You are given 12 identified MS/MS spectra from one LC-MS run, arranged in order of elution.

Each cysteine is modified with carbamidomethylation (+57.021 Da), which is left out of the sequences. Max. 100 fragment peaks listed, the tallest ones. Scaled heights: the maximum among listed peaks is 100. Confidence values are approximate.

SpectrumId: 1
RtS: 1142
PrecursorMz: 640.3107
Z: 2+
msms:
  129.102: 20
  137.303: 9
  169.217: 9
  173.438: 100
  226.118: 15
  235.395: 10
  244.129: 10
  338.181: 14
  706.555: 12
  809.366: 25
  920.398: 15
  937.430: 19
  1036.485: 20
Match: DKVQSGNTESSK
Reliability: 90%
Annotation: y1-H2O = 129.10; b2-H2O = 226.12; b2 = 244.13; y8 = 809.37; y9-NH3 = 920.40; y9 = 937.43; y10 = 1036.49

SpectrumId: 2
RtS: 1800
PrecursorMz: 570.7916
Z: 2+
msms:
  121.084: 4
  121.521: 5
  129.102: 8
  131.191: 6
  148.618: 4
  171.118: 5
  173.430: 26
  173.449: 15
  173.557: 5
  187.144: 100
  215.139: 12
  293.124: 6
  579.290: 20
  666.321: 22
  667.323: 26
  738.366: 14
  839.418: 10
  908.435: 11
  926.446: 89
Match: TISTASSASTSK
Reliability: 90%
Annotation: y1-H2O = 129.10; a2 = 187.14; b2 = 215.14; y7 = 667.32; y8 = 738.37; y9 = 839.42; y10-H2O = 908.44; y10 = 926.45

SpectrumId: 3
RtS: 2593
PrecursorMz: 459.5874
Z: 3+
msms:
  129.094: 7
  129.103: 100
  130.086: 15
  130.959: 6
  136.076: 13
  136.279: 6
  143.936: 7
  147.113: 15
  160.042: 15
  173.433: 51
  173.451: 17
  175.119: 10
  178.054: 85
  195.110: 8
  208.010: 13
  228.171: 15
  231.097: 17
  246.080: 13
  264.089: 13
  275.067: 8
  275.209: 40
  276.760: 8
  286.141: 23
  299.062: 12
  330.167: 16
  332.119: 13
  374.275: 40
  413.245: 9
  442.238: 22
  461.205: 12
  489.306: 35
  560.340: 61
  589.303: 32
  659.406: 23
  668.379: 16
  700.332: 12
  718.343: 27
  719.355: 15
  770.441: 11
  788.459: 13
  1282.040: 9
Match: KTEVMEVADVKK
Reliability: 99%
Annotation: y1-H2O = 129.10; y1-NH3 = 130.09; y1 = 147.11; y2 = 275.21; int. VAD = 286.14; int. TEV = 330.17; y3 = 374.28; int. TEVM = 461.21; y4 = 489.31; y5 = 560.34; b5 = 589.30; y6 = 659.41; b6-H2O = 700.33; b6 = 718.34; y7-H2O = 770.44; y7 = 788.46

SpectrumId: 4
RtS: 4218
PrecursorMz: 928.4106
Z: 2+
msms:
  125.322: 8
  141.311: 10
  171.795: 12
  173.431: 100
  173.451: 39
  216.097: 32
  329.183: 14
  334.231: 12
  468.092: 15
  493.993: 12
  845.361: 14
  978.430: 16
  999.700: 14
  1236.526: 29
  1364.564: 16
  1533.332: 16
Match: SQLYQEEGLCSEQER
Reliability: 90%
Annotation: b2 = 216.10; b3 = 329.18; y8 = 978.43; y10 = 1236.53; y11 = 1364.56

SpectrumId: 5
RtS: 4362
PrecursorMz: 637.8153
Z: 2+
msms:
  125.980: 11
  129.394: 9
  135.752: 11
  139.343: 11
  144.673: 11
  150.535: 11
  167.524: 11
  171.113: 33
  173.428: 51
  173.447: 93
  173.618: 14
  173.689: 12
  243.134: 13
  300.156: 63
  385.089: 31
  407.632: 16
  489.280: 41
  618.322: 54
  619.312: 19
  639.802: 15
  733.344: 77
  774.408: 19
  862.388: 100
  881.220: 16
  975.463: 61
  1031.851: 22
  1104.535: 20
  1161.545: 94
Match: IGELEDESLNR
Reliability: 99%
Annotation: b2 = 171.11; int. EL = 243.13; b3 = 300.16; y4 = 489.28; y5 = 618.32; y6 = 733.34; y7 = 862.39; y8 = 975.46; y9 = 1104.54; y10 = 1161.55

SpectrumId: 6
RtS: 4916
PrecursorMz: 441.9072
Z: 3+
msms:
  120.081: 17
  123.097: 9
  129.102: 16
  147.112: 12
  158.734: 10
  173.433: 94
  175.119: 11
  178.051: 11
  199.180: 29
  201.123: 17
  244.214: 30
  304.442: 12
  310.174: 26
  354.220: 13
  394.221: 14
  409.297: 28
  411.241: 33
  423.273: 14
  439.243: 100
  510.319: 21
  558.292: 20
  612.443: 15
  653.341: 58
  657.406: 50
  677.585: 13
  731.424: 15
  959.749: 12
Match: RGPAGVDIFTYK
Reliability: 90%
Annotation: Imm-F = 120.08; y1-H2O = 129.10; y1 = 147.11; y2 = 310.17; b5 = 439.24; y4 = 558.29; b7 = 653.34

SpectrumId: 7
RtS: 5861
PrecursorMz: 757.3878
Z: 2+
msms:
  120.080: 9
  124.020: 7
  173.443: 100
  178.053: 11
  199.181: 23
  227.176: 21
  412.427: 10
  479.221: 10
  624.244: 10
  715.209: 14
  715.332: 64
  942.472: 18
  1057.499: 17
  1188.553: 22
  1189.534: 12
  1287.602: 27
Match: LIVMDNLGPEQER
Reliability: 90%
Annotation: a2 = 199.18; b2 = 227.18; y6 = 715.33; y8 = 942.47; y9 = 1057.50; y10 = 1188.55; y11 = 1287.60

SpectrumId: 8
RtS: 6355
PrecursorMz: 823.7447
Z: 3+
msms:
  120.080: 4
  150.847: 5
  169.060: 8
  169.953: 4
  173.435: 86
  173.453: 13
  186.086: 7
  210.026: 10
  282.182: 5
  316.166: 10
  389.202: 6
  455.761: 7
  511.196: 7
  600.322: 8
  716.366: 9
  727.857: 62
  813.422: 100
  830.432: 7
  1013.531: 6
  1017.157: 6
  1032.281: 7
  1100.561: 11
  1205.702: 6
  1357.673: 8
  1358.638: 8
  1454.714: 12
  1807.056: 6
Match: GQPAFVSLSQPPCSSLPSTQQPR
Reliability: 90%
Annotation: Imm-F = 120.08; b2-NH3 = 169.06; b2 = 186.09; int. PAF = 316.17; b6 = 600.32; y6 = 716.37; y13^2+ = 727.86; y7 = 813.42; y9 = 1013.53; y10 = 1100.56; y12 = 1357.67; y13 = 1454.71

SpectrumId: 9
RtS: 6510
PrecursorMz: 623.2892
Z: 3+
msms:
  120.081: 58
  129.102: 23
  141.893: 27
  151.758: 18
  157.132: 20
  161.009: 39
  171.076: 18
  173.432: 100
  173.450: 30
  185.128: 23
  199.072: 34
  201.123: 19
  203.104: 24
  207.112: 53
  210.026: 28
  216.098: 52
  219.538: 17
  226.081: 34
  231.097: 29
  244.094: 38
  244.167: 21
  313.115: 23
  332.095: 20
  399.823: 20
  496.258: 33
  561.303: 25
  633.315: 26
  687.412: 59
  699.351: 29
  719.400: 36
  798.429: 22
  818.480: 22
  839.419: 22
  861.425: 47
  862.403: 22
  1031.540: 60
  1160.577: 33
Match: NESFTEEGLDLHYWK
Reliability: 90%
Annotation: Imm-F = 120.08; y1-H2O = 129.10; a2 = 216.10; b2-H2O = 226.08; b2 = 244.09; b3-H2O = 313.12; y3 = 496.26; y4 = 633.32; y6 = 861.43; y8 = 1031.54; y9 = 1160.58

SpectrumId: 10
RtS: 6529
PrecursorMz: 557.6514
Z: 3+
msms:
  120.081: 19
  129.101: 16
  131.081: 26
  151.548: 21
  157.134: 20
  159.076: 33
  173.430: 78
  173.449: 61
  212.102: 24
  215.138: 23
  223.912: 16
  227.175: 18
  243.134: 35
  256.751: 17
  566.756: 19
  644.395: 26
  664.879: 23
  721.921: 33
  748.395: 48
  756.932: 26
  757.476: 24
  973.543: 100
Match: ASALLELPKPVEFEK
Reliability: 90%
Annotation: Imm-F = 120.08; y1-H2O = 129.10; a2 = 131.08; b2 = 159.08; b3-H2O = 212.10; int. LE-CO = 215.14; int. LL = 227.18; int. LE = 243.13; y11^2+ = 664.88; y6 = 748.40; y13^2+ = 756.93; y8 = 973.54

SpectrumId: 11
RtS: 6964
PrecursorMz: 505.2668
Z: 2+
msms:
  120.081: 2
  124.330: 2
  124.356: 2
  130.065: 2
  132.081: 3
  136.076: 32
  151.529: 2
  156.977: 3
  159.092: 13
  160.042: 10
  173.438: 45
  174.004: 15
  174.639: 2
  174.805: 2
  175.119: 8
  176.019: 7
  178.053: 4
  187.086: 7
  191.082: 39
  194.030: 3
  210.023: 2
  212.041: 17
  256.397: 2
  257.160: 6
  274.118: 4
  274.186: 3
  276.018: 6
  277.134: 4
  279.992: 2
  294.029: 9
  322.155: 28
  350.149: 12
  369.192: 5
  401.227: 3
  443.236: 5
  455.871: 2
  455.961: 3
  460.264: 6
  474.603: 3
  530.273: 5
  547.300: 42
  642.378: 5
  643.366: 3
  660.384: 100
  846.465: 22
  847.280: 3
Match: YWISWVR
Reliability: 99%
Annotation: Imm-Y = 136.08; Imm-W = 159.09; y1 = 175.12; y2-NH3 = 257.16; int. SW = 274.12; y2 = 274.19; a2 = 322.16; b2 = 350.15; y3-NH3 = 443.24; y3 = 460.26; y4-NH3 = 530.27; y4 = 547.30; y5-H2O = 642.38; y5-NH3 = 643.37; y5 = 660.38; y6 = 846.47

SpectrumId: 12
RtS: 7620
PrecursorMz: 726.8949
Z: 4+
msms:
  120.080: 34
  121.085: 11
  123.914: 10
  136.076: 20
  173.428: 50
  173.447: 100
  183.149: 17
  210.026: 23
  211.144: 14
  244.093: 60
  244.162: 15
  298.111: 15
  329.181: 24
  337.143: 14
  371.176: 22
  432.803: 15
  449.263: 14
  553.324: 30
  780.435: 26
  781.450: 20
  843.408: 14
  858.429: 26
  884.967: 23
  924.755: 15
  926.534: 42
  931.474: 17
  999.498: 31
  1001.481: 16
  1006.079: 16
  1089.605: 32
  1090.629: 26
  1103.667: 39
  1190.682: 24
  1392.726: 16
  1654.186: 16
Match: AGDLPLCPASAPVLQHSSPLLNIIQHR
Reliability: 90%
Annotation: b3 = 244.09; int. PLC = 371.18; y4 = 553.32; y6 = 780.44; y16^2+ = 926.53; y20^2+ = 1089.61; y9 = 1103.67; y10 = 1190.68

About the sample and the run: Taxonomy: Mus musculus. Immunoprecipitation of SLX/SLXL1 from mouse testis lysate followed by mass spectrometry. Testes from wild type, Slx knockout, Slxl1 knockout and double knockout males were compared to identify interacting proteins. Sample details: material: testis lysate; treatment: SLX/SLXL1 antibody immunoprecipitation. Enzyme: trypsin. Tandem mass spectra were obtained by HCD.